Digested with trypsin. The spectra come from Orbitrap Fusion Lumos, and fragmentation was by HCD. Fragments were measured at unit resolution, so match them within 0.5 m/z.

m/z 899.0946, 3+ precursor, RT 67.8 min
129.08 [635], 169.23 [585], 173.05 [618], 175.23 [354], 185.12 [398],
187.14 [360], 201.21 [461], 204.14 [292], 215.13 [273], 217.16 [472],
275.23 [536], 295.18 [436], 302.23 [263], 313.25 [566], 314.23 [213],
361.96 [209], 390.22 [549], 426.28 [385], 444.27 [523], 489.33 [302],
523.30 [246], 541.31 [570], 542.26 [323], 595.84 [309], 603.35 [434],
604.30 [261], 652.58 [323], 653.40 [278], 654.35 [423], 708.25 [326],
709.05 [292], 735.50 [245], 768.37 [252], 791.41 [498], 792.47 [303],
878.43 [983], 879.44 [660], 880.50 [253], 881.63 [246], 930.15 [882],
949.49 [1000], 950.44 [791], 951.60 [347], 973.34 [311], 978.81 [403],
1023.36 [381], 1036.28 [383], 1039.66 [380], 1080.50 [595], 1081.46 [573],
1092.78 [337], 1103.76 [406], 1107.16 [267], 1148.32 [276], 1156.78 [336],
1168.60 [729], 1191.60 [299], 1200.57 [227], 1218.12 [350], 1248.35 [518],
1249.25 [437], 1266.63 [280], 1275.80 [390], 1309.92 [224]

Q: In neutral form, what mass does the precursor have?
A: Applying (m/z − 1.00728) × 3 yields 2694.262 Da.

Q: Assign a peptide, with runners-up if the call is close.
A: AEPSQLDIKVSDFGQMASGMNVDAGK
Assignment confidence: 99%

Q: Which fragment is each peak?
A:
949.49: y10
878.43: y9
1168.60: b11
879.44: y9 isotope
173.05: a2
1080.50: y11
390.22: y4
275.23: y3
1248.35: y24(2+)
791.41: y8
201.21: b2
603.35: y6
652.58: y19(3+)
792.47: y8 isotope
489.33: y5
204.14: y2
302.23: y6(2+)
735.50: b14-H2O(2+)